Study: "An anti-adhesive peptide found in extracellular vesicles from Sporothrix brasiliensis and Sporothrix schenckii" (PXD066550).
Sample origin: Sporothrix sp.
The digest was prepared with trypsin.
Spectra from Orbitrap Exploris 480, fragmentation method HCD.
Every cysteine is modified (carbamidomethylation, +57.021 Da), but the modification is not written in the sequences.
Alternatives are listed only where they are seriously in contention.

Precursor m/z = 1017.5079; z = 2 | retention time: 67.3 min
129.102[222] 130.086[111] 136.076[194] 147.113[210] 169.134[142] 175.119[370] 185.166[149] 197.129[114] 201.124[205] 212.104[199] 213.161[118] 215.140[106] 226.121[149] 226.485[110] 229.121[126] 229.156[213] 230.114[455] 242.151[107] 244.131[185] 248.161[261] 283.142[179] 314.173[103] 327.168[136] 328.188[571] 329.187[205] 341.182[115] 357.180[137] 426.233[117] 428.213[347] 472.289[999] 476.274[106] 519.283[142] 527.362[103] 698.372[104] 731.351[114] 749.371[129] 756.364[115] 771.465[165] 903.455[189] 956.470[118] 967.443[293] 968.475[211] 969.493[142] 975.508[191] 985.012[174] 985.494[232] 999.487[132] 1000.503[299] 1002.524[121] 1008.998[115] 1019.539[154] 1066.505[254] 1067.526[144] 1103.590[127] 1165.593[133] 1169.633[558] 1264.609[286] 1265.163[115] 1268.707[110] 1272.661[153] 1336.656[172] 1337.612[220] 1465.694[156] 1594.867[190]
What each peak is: 328.188 -> b3; 428.213 -> internal-LQEG; 967.443 -> y9; 1066.505 -> y10; 129.102 -> y1-H2O; 229.156 -> y2-NH3; 147.113 -> y1; 1336.656 -> y13; 1465.694 -> y14; 185.166 -> a2; 519.283 -> y5; 357.180 -> internal-DLQ; 1165.593 -> y11; 749.371 -> y7; 213.161 -> b2; 1008.998 -> prec-NH3^2; 731.351 -> y7-H2O; 130.086 -> y1-NH3; 698.372 -> b6
Possible peptides:
1. VLDLQEGNVVAM(ox)TETGDVK	very strong, 99%
Elemental formula: C85H144N22O33S | Matched intensity: 29% | Cleavages seen: 10 of 18 | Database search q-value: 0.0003